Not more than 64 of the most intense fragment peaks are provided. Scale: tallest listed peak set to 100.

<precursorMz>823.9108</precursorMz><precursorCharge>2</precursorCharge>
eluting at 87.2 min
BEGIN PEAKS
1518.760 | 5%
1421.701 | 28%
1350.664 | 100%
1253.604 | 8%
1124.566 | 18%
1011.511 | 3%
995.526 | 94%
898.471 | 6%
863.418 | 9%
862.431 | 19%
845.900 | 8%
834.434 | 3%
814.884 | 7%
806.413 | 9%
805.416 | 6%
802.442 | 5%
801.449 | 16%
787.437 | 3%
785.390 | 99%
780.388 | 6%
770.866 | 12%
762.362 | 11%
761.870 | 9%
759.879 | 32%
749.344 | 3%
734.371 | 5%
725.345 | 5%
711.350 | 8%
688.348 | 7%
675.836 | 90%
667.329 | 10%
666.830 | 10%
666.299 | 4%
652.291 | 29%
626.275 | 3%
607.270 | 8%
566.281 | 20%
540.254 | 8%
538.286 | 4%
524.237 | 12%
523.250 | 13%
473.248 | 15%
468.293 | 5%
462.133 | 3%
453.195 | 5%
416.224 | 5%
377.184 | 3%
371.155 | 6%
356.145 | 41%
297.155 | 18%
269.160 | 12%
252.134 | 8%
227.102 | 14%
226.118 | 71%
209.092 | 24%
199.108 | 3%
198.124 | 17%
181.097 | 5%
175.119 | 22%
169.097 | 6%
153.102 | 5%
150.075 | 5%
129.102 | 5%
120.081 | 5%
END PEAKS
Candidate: (+57.02)-APAPEEPIPSQGPSGR, medium
What each peak is:
1350.664  y13
785.390  y8
995.526  y10
675.836  y13²⁺
226.118  b2
356.145  PEE internal
759.879  y15²⁺
652.291  b6
1421.701  y14
209.092  PE-H2O internal
175.119  y1
566.281  PEEPI internal
862.431  b8
1124.566  y11
297.155  b3
198.124  a2
473.248  y5
227.102  PE internal
523.250  b5
269.160  a3
524.237  PAPEE internal
667.329  y13-NH3²⁺
666.830  y13-H2O²⁺
711.350  y14²⁺
1253.604  y12
169.097  PA internal
898.471  y9
453.195  PEEP internal
1518.760  y15
416.224  y4
834.434  a8
199.108  PE-CO internal
749.344  b7

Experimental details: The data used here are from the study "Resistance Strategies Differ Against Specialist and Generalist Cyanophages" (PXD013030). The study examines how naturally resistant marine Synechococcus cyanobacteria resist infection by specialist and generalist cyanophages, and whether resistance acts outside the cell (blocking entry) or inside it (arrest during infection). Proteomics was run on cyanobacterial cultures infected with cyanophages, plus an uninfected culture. Sample conditions: organism: Synechococcus; treatment: cyanophage infection. The peptides come from proteins digested with trypsin. Acquisition details: instrument Q Exactive, fragmentation HCD.